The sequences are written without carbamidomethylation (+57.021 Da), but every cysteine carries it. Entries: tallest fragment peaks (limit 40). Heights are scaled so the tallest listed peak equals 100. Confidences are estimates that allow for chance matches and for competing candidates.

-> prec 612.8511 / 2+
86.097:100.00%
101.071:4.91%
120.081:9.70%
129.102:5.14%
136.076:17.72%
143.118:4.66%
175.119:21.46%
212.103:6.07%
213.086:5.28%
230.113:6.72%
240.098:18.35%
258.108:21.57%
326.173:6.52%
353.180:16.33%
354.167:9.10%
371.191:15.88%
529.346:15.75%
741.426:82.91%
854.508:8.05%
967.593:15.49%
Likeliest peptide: QELLPDLLAGR
Confidence: firm, 99%
Modified residues: none; Formula: C54H93N15O17; Error: +0.2 ppm; Backbone bonds with an ion: 5 of 10; Residues the ladder does not order: Q1-E2, P5-D6, L7-G10
Annotated peaks: y1 at 175.119; y5 at 529.346; y7 at 741.426; y8 at 854.508; y9 at 967.593; b2 at 258.108; b3 at 371.191; b2-H2O at 240.098; b3-H2O at 353.180; b3-NH3 at 354.167; a1 at 101.071; a2 at 230.113; internal PD at 213.086; internal LPD at 326.173; Imm-L/I at 86.097

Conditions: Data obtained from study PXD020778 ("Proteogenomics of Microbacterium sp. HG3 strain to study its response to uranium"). Taxonomy: Microbacterium sp. Conditions of this sample: strain: HG3. Proteins were subjected to digestion with trypsin. Instrument | Q Exactive HF.